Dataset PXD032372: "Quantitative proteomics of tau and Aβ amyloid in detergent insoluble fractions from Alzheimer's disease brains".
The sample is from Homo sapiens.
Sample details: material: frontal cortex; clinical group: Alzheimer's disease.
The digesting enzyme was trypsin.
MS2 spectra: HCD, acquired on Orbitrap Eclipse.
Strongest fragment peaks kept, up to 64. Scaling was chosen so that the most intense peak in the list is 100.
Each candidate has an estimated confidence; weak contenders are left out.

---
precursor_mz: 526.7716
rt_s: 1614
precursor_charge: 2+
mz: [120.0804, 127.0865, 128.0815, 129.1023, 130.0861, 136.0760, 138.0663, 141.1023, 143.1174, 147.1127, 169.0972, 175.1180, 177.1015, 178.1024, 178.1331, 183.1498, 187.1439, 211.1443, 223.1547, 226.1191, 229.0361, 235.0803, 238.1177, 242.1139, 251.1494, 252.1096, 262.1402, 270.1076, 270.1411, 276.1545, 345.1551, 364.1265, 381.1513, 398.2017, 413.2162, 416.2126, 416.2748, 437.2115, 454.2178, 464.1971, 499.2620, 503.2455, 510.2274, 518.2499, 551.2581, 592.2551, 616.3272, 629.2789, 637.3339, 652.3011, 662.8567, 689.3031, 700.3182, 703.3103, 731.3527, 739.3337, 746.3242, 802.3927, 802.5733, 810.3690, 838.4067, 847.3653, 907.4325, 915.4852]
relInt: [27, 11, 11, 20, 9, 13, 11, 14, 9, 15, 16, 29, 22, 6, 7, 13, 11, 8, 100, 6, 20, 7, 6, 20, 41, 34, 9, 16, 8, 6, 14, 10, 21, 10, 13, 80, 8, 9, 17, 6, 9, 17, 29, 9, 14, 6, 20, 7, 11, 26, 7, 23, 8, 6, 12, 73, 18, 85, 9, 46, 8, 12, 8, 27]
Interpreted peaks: 147.1127 is y1+ +K | 262.1402 is y2+ +D | 416.2126 is y4+ +PG | 503.2455 is y5+ +S | 616.3272 is y6+ +L | 731.3527 is y7+ +D | 802.3927 is y8+ +A | 915.4852 is y9+ +I | 251.1494 is b2+ +HI | 437.2115 is b4+ +AD | 637.3339 is b6+ +LS | 129.1023 is y1-H2O+ | 130.0861 is y1-NH3+ | 398.2017 is y4-H2O+ | 223.1547 is a2+ | 518.2499 is precursor-NH3++ | 270.1076 is int. PGD
Matches:
#1 HIADLSPGDK, 0.99
PTMs: none | Theoretical neutral mass: 1051.5298 Da | Explained intensity: 41% | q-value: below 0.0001 | Source protein: NCK-interacting protein with SH3 domain (NCKIPSD, Q9NZQ3) | Protein positions: 646-655 | Taxon: Homo sapiens | Observed mass: 1051.529 Da
Likely also present: SGPASTFNDR, charge 2, m/z 526.24; its peaks: 175.1180 is y1+ | 242.1139 is b3+ | 551.2581 is y4+ | 652.3011 is y5+ | 739.3337 is y6+ | 810.3690 is y7+